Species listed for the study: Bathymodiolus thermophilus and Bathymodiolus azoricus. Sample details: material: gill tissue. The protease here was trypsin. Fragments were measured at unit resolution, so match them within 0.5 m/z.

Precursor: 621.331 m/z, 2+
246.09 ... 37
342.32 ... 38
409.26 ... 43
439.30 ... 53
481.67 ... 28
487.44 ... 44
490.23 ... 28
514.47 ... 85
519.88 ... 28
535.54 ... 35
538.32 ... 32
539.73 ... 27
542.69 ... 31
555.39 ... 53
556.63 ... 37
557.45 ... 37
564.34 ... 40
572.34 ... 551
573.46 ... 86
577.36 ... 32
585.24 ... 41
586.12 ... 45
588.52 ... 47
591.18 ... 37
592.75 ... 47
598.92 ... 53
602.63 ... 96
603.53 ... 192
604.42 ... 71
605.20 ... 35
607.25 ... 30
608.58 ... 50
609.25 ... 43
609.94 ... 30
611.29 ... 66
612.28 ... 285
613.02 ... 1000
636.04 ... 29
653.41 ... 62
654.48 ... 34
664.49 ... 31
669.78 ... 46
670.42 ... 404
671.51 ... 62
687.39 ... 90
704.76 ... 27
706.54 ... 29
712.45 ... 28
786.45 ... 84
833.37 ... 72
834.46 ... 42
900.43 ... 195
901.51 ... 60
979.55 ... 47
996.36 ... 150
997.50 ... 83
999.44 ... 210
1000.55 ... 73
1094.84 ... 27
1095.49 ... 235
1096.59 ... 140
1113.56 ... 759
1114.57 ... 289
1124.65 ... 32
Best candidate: KNVNVDYYVK, firm, 99%
PTMs: none; Calculated monoisotopic mass: 1240.6452 Da; Bonds covered: 9 of 9; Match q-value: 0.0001; Order not shown by the fragments: none
Fragment annotation: y2 = 246.09; b3 = 342.32; y3 = 409.26; b4-NH3 = 439.30; b5-NH3 = 538.32; y4 = 572.34; y4 13C = 573.46; precursor-H2O++ = 612.28; b6-NH3 = 653.41; b6-NH3 13C = 654.48; b6 = 670.42; b6 13C = 671.51; y5 = 687.39; y6 = 786.45; b7 = 833.37; b7 13C = 834.46; y7 = 900.43; y7 13C = 901.51; b8-NH3 = 979.55; b8 = 996.36; b8 13C = 997.50; y8 = 999.44; y8 13C = 1000.55; b9 = 1095.49; b9 13C = 1096.59; y9 = 1113.56; y9 13C = 1114.57